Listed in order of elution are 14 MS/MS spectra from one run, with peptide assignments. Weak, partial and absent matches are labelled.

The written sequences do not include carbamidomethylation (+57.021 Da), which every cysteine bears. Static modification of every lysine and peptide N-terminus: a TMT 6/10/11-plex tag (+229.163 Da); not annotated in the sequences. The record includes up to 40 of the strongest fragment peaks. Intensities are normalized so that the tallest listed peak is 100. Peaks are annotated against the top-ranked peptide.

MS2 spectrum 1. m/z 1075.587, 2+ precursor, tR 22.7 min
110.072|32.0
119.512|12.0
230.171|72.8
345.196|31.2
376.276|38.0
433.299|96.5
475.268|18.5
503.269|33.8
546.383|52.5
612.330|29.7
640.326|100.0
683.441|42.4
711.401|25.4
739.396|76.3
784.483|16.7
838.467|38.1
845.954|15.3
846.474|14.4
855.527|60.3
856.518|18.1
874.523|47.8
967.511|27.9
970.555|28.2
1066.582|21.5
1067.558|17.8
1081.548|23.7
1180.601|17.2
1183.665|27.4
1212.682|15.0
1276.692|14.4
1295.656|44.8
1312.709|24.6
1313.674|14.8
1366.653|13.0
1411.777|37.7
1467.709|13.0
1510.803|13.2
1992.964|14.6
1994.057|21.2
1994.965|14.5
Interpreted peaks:
y1 +K: 376.276
y2 +G: 433.299
y3 +I: 546.383
y4 +H: 683.441
y5 +T: 784.483
y6 +A: 855.527
y7 +D: 970.555
y9 +NV: 1183.665
y10 +E: 1312.709
y11 +V: 1411.777
b1 +D: 345.196
b3 +GT: 503.269
b4 +H: 640.326
b5 +V: 739.396
b6 +V: 838.467
b7 +E: 967.511
b8 +N: 1081.548
b10 +VD: 1295.656
a3: 475.268
a4: 612.330
a5: 711.401
precursor-H2O^2: 1066.582
imm. H: 110.072
tag ion: 230.171
Assignment: DGTHVVENVDATHIGK
Match probability: 0.99
Modifications: only the fixed ones
Bond coverage: 14 of 15
Protein match: Coagulation factor XIII A chain (F13A1, P00488)
Species: Homo sapiens
Precursor neutral mass: 2149.159 Da

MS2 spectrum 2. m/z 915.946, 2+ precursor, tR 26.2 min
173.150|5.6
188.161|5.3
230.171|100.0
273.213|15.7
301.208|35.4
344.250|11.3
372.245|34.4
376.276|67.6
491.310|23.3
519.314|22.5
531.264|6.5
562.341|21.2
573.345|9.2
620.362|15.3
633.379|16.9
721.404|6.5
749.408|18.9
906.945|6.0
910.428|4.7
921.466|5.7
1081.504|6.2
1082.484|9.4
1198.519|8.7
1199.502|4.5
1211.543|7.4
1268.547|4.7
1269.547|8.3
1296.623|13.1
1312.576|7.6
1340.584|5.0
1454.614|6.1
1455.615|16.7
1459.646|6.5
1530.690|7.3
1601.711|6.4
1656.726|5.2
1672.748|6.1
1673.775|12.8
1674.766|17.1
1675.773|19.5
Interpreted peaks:
y1 +K: 376.276
y3 +EG: 562.341
b5: 721.404
b9: 1269.547
b11 +EG: 1455.615
precursor-H2O^2: 906.945
tag ion: 230.171
Assignment: VASFSCMCPEGK
Match probability: 0.35
Precursor neutral mass: 1829.877 Da

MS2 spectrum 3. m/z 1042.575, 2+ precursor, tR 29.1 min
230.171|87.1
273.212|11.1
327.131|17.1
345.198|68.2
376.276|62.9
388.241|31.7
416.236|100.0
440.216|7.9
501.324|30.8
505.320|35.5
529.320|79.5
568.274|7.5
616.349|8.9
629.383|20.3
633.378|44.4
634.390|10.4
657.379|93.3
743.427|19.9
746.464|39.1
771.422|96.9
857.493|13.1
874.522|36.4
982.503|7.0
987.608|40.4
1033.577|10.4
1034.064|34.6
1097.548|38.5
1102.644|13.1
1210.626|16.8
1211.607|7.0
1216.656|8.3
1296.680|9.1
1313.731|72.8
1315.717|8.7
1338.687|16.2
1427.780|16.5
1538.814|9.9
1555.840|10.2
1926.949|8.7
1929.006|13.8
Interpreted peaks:
y1 +K: 376.276
y2 +E: 505.320
y3 +Q: 633.378
y4 +L: 746.464
y5 +Q: 874.522
y6 +I: 987.608
y9 +PND: 1313.731
y10 +N: 1427.780
y11 +Q: 1555.840
b1 +D: 345.198
b2 +A: 416.236
b3 +I: 529.320
b4 +Q: 657.379
b5 +N: 771.422
b8 +PND: 1097.548
b9 +I: 1210.626
b10 +Q: 1338.687
y3-NH3: 616.349
y5-NH3: 857.493
y11-NH3: 1538.814
a2: 388.241
a3: 501.324
a4: 629.383
a5: 743.427
precursor-H2O^2: 1033.577
precursor-NH3^2: 1034.064
int. PND: 327.131
int. PNDI: 440.216
int. PNDIQ: 568.274
tag ion: 230.171
Assignment: DAIQNPNDIQLQEK
Match probability: 0.99
Modifications: only the fixed ones
Bond coverage: 11 of 13
Protein match: CYFIP-related Rac1 interactor A (CYRIA, Q9H0Q0)
Species: Homo sapiens
Precursor neutral mass: 2083.135 Da

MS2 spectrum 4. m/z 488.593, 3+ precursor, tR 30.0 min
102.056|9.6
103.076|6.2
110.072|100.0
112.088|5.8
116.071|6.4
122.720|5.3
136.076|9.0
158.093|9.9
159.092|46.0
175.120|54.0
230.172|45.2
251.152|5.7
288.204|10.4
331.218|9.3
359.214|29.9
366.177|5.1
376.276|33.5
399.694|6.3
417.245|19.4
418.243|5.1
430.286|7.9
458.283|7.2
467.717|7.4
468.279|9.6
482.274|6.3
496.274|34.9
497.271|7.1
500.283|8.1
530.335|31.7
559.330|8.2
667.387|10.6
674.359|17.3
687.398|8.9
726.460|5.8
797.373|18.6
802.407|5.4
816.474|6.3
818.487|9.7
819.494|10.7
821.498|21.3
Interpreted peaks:
y1 +R: 175.120
y3 +LE: 417.245
y4 +L: 530.335
y5 +H: 667.387
b1 +E: 359.214
b2 +H: 496.274
b4 +WD: 797.373
b5^2 +H: 467.717
y1-NH3: 158.093
a1: 331.218
a2: 468.279
int. HL: 251.152
int. DHL: 366.177
imm. E: 102.056
imm. H: 110.072
imm. R-NH3: 112.088
imm. W: 159.092
tag ion: 230.172
Assignment: EHWDHLLER
Match probability: 0.99
Modifications: only the fixed ones
Bond coverage: 6 of 8
Protein match: Spectrin alpha chain, erythrocytic 1 (SPTA1, P02549)
Species: Homo sapiens
Precursor neutral mass: 1462.757 Da

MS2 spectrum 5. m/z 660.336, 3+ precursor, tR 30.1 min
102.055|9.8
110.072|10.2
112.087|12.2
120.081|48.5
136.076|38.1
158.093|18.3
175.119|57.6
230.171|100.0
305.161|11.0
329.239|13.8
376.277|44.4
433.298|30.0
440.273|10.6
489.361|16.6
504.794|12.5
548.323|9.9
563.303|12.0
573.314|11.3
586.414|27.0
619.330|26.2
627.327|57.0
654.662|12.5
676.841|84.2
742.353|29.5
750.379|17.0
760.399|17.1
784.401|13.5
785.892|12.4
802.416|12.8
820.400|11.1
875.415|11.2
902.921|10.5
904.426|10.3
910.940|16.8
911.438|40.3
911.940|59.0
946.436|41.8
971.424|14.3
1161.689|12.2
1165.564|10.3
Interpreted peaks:
y1 +R: 175.119
y5: 627.327
y6 +D: 742.353
y8 +ND: 971.424
b3^2 +YKE: 440.273
b4^2 +E: 504.794
b6^2 +ND: 619.330
b7^2 +D: 676.841
b8^2 +F: 750.379
b9^2 +A: 785.892
y1-NH3: 158.093
y2-NH3: 305.161
b10-H2O^2: 820.400
precursor-NH3^3: 654.662
imm. E: 102.055
imm. R-NH3: 112.087
imm. F: 120.081
imm. Y: 136.076
tag ion: 230.171
Assignment: YKEENDDFASFR
Match probability: 0.99
Modifications: only the fixed ones
Bond coverage: 7 of 11
Protein match: Histidine-rich glycoprotein (HRG, P04196)
Species: Homo sapiens
Precursor neutral mass: 1977.986 Da

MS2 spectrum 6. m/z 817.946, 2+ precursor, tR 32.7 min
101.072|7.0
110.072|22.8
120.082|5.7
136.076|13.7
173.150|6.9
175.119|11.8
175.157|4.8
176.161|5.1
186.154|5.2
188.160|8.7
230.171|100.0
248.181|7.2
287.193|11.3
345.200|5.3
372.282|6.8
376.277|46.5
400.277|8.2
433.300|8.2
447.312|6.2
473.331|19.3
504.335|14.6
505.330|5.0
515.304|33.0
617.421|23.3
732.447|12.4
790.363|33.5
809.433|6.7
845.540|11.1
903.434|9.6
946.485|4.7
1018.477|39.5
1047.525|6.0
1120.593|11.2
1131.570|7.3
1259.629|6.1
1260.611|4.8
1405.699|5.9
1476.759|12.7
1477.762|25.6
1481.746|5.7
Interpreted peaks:
y1 +K: 376.277
y2 +Q: 504.335
y3 +I: 617.421
y4 +D: 732.447
y5 +I: 845.540
y7 +CD: 1120.593
b1 +G: 287.193
b2 +L: 400.277
b3 +D: 515.304
b5 +CD: 790.363
b7 +ID: 1018.477
b8 +I: 1131.570
b9 +Q: 1259.629
a2: 372.282
precursor-NH3^2: 809.433
imm. Q: 101.072
tag ion: 230.171
Assignment: GLDCDIDIQK
Match probability: 0.99
Modifications: only the fixed ones
Bond coverage: 8 of 9
Protein match: Tyrosine-protein phosphatase non-receptor type 6 (PTPN6, P29350)
Species: Homo sapiens
Precursor neutral mass: 1633.877 Da

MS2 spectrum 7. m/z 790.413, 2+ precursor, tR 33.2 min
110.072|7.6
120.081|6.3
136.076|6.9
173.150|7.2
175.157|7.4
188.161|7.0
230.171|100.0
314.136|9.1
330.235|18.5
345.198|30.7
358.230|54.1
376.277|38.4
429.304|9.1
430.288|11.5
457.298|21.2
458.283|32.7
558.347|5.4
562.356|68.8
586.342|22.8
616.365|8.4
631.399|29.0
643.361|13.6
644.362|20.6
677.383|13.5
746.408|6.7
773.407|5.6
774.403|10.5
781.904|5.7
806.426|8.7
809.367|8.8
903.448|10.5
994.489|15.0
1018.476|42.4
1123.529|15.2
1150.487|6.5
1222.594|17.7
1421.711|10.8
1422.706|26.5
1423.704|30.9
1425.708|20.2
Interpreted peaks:
y1 +K: 376.277
y2 +W: 562.356
y3 +D: 677.383
y4 +E: 806.426
y6 +GM: 994.489
y7 +E: 1123.529
y8 +V: 1222.594
b1 +Q: 358.230
b2 +V: 457.298
b3 +E: 586.342
b4 +G: 643.361
b5 +M: 774.403
b6 +E: 903.448
b7 +D: 1018.476
a1: 330.235
a2: 429.304
a3: 558.347
a5: 746.408
precursor-NH3^2: 781.904
tag ion: 230.171
Assignment: QVEGMEDWK
Match probability: 0.99
Modifications: only the fixed ones
Bond coverage: 8 of 8
Protein match: Zinc-alpha-2-glycoprotein (AZGP1, P25311)
Species: Homo sapiens
Precursor neutral mass: 1578.811 Da

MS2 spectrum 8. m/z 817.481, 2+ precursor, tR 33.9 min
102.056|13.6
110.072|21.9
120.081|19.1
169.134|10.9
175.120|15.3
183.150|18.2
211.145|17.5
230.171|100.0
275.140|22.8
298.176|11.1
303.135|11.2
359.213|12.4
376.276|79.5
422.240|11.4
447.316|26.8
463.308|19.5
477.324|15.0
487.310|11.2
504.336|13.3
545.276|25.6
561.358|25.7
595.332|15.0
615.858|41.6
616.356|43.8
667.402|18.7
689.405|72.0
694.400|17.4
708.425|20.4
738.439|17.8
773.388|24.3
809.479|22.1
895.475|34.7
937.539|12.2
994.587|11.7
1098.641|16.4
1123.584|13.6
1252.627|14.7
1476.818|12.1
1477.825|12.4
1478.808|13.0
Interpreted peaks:
y1 +K: 376.276
y2 +T: 477.324
b1 +E: 359.213
b3 +AD: 545.276
b5 +LD: 773.388
imm. E: 102.056
tag ion: 230.171
Assignment: EADLDVATITK
Match probability: 0.90
Modifications: only the fixed ones
Bond coverage: 5 of 10
Protein match: Nuclear pore complex protein Nup107 (NUP107, P57740)
Species: Homo sapiens
Precursor neutral mass: 1632.947 Da

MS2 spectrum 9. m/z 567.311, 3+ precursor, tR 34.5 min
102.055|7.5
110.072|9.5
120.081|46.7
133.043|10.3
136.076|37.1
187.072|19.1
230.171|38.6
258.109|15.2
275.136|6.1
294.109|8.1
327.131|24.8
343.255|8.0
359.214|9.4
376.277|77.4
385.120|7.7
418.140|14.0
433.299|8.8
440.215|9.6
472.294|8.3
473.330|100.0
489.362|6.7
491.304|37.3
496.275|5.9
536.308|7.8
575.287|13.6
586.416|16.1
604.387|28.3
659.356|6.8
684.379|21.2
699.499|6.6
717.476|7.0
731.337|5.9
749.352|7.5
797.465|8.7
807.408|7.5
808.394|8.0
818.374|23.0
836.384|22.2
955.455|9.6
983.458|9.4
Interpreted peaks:
y1 +K: 376.277
y2 +D: 491.304
y3 +I: 604.387
y4 +L: 717.476
b3 +TED: 575.287
b5 +SS: 749.352
b6 +S: 836.384
b7 +F: 983.458
b5-H2O: 731.337
b6-H2O: 818.374
a6: 808.394
a7: 955.455
imm. E: 102.055
imm. F: 120.081
tag ion: 230.171
Assignment: TEDSSSFLIDK
Match probability: 0.99
Modifications: only the fixed ones
Bond coverage: 7 of 10
Protein match: Thyroxine-binding globulin (SERPINA7, P05543)
Species: Homo sapiens
Precursor neutral mass: 1698.911 Da

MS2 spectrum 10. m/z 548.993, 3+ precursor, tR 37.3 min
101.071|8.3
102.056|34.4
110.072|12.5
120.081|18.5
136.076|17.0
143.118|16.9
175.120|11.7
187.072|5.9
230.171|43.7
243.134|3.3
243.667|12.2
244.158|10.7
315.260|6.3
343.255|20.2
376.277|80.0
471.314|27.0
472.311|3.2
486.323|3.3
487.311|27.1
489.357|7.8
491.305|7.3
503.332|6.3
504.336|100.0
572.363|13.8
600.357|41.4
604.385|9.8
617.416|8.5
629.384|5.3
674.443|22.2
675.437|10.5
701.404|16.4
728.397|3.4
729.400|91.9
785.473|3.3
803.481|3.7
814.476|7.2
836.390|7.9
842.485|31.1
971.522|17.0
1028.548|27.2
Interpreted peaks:
y1 +K: 376.277
y2 +Q: 504.336
y3 +I: 617.416
y4 +G: 674.443
y5 +E: 803.481
b1 +L: 343.255
b2 +Q: 471.314
b3 +E: 600.357
b4 +E: 729.400
b5 +L: 842.485
b6 +E: 971.522
b7 +G: 1028.548
y2-H2O: 486.323
y2-NH3: 487.311
y2-NH3^2: 244.158
y5-H2O: 785.473
a1: 315.260
a3: 572.363
a4: 701.404
int. EG: 187.072
int. EL: 243.134
imm. Q: 101.071
imm. E: 102.056
tag ion: 230.171
Assignment: LQEELEGIQK
Match probability: 0.99
Modifications: only the fixed ones
Bond coverage: 9 of 9
Protein match: Scavenger receptor class A member 3 (SCARA3, Q6AZY7)
Species: Homo sapiens
Precursor neutral mass: 1643.957 Da

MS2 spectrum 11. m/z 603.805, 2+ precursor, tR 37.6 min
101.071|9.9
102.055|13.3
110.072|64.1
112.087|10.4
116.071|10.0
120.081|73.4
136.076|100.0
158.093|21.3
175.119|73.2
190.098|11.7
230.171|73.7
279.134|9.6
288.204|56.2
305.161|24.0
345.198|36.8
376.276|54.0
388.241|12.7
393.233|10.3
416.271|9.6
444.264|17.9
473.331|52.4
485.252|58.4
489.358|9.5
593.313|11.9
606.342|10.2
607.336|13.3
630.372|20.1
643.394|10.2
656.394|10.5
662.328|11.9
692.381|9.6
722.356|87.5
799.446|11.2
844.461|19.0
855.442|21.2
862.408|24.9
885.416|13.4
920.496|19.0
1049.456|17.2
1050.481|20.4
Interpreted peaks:
y1 +R: 175.119
y3 +YF: 485.252
y6 +VYD: 862.408
b1 +D: 345.198
b2 +V: 444.264
b3 +Y: 607.336
b4 +D: 722.356
b5 +Y: 885.416
y1-NH3: 158.093
y2-NH3: 305.161
a2: 416.271
imm. R-NH3: 112.087
imm. F: 120.081
imm. Y: 136.076
tag ion: 230.171
Assignment: DVYDYFR
Match probability: 0.99
Modifications: only the fixed ones
Bond coverage: 6 of 6
Protein match: Protein farnesyltransferase/geranylgeranyltransferase type-1 subunit alpha (FNTA, P49354)
Species: Homo sapiens
Precursor neutral mass: 1205.595 Da

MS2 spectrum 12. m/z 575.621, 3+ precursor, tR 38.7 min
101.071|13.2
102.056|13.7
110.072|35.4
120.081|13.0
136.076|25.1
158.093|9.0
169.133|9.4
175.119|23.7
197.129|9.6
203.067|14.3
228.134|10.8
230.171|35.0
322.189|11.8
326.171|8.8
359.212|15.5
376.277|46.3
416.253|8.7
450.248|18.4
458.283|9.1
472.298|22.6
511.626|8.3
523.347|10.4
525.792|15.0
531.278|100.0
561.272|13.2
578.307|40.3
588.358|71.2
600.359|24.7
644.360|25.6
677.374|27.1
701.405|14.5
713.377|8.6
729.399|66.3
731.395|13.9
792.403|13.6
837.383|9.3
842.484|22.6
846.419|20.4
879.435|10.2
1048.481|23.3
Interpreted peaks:
y1 +R: 175.119
y2 +F: 322.189
y3 +Q: 450.248
y4 +Q: 578.307
y5 +V: 677.374
y6 +D: 792.403
y7 +S: 879.435
b1 +W: 416.253
b2 +D: 531.278
b3 +I: 644.360
b4 +S: 731.395
b5 +D: 846.419
b7 +SD: 1048.481
y1-NH3: 158.093
int. SD: 203.067
int. VQ: 228.134
imm. Q: 101.071
imm. F: 120.081
tag ion: 230.171
Assignment: WDISDSDVQQFR
Match probability: 0.99
Modifications: only the fixed ones
Bond coverage: 11 of 11
Protein match: Collagen alpha-1(XIV) chain (COL14A1, Q05707)
Species: Homo sapiens
Precursor neutral mass: 1723.841 Da

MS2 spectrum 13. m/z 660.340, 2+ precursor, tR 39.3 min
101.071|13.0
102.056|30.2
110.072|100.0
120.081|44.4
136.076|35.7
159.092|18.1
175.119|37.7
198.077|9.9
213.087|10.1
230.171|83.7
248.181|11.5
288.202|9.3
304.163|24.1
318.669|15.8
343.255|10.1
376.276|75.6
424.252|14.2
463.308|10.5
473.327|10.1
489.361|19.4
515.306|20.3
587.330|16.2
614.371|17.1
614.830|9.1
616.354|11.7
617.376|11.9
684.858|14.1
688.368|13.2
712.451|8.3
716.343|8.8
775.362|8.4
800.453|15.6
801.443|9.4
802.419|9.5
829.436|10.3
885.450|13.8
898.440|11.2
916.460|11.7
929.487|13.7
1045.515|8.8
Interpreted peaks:
y1 +R: 175.119
y2 +E: 304.163
b1 +L: 343.255
b4 +ESG: 616.354
imm. E: 102.056
tag ion: 230.171
Assignment: LESGREDER
Match probability: 0.90
Modifications: only the fixed ones
Bond coverage: 4 of 8
Protein match: Protein Hook homolog 2 (HOOK2, Q96ED9)
Species: Homo sapiens
Precursor neutral mass: 1318.665 Da

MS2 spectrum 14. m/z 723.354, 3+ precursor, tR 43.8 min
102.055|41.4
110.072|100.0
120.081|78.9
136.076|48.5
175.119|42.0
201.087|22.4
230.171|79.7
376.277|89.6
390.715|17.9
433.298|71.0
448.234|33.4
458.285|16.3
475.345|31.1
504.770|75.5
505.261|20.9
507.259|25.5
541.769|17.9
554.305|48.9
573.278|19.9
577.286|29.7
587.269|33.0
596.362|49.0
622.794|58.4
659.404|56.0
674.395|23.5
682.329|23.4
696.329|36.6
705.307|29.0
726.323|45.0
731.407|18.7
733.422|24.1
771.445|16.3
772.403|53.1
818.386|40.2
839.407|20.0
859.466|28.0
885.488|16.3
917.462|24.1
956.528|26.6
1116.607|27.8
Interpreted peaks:
y1 +K: 376.277
y2 +G: 433.298
y3 +Y: 596.362
y4 +H: 733.422
b4: 705.307
b5 +L: 818.386
b6 +V: 917.462
imm. E: 102.055
imm. H: 110.072
imm. Y: 136.076
tag ion: 230.171
Assignment: ACDELVEEMEHYGK
Match probability: 0.99
Modifications: only the fixed ones
Bond coverage: 7 of 13
Protein match: Procollagen-lysine,2-oxoglutarate 5-dioxygenase 2 (PLOD2, O00469)
Species: Homo sapiens
Precursor neutral mass: 2167.040 Da

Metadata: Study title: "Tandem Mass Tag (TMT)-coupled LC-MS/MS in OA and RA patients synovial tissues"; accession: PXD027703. The sample was taken from Homo sapiens. The sample: run type: fraction series; material: synovial tissue; mixed groups: rheumatoid arthritis pools and osteoarthritis pools; extract: high pH reversed-phase peptide fraction. Digested with trypsin. Recorded with HCD fragmentation (instrument: Q Exactive).